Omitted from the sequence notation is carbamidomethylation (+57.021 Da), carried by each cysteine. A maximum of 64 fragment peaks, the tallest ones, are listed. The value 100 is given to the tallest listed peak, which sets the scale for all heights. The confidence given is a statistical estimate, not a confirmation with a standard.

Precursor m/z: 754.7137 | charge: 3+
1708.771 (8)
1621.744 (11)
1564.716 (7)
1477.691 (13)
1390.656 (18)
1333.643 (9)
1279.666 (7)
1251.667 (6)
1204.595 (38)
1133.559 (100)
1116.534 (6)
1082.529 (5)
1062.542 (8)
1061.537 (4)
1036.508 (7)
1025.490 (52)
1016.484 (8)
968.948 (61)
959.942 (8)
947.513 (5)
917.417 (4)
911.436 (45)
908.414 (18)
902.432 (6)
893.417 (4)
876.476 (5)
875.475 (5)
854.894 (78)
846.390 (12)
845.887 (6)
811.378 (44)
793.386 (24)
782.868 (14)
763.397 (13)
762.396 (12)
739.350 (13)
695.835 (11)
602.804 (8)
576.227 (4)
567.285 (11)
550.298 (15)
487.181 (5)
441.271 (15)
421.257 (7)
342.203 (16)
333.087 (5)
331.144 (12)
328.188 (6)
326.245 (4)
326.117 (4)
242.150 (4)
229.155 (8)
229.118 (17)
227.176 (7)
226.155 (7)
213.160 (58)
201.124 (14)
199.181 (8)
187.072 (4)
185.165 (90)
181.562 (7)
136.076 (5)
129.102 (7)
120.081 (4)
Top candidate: VIIDLSGSSGEAPKDNEERVF [very strong, 99%]
Precursor mass error: +0.8 ppm
Intensity explained: 86%
Backbone bonds with an ion: 16 of 20
Protein match: Protein kinase C epsilon type (PRKCE, Q02156)
Precursor neutral mass: 2261.119 Da
Order not fixed by the main ion series: V1-I2, N16-E17, R19-F21
Peak identities: 120.081 [imm(F)], 185.165 [a2], 187.072 [internal GE], 199.181 [internal II-CO], 201.124 [internal LS], 213.160 [b2], 226.155 [internal PK], 227.176 [internal II], 229.118 [internal ID], 326.245 [b3], 342.203 [internal IID], 421.257 [y3], 441.271 [b4], 550.298 [y4], 567.285 [y9^2], 602.804 [y10^2], 695.835 [y12^2], 739.350 [y13^2], 782.868 [y14^2], 793.386 [y6], 811.378 [y15^2], 845.887 [y16-H2O^2], 846.390 [y16-H2O^2 isotope], 854.894 [y16^2], 902.432 [y17-H2O^2], 908.414 [y7], 911.436 [y17^2], 959.942 [y18-H2O^2], 968.948 [y18^2], 1016.484 [y19-H2O^2], 1025.490 [y19^2], 1036.508 [y8], 1116.534 [y9-NH3], 1133.559 [y9], 1204.595 [y10], 1333.643 [y11], 1390.656 [y12], 1477.691 [y13], 1564.716 [y14], 1621.744 [y15], 1708.771 [y16]

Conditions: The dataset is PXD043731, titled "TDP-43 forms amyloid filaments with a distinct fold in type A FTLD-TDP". This sample is of Homo sapiens origin. The digestion used chymotrypsin. Precursors were fragmented using HCD; instrument: Orbitrap Eclipse.